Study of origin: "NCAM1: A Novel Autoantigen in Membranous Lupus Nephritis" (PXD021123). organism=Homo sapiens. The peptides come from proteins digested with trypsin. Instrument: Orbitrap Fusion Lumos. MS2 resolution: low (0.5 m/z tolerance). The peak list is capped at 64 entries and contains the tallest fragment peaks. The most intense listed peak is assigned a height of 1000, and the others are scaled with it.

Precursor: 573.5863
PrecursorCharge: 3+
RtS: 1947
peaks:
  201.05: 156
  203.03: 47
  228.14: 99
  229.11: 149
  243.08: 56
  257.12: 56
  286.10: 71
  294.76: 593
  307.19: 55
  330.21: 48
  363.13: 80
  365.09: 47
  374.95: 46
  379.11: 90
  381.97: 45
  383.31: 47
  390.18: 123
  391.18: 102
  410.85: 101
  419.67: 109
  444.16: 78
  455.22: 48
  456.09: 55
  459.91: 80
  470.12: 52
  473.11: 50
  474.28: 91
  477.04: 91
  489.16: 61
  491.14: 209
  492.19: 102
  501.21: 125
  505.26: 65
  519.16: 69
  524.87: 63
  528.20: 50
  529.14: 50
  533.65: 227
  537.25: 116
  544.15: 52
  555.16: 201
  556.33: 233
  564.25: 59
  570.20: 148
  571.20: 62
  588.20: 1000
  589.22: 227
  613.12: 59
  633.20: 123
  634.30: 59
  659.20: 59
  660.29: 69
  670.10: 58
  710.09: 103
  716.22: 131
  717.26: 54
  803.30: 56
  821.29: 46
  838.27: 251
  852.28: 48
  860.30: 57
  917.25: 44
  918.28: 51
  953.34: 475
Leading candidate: [+42.0106]-ANGGGGGGGSSGGGGGGGGSSLR (strong)
PTMs: acetylation on the N-terminus
Molecular formula: C63H103N27O30
Precursor mass error: +0.4 ppm
Share of listed intensity explained: 14%
Backbone bonds with an ion: 8 of 22
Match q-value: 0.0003
Protein match: Calcium-activated potassium channel subunit alpha-1 (KCNMA1, Q12791)
Location: 2-24
Organism: Homo sapiens
Order not fixed by the main ion series: G9-S11, G19-S21, L22-R23
Annotated peaks:
228.14,b2
456.09,b6
459.91,y12^2
501.21,y5-18
519.16,y5
570.20,b8
571.20,b8 M+1
633.20,y7
634.30,y7 M+1
716.22,b21^2
803.30,y22^2
918.28,y12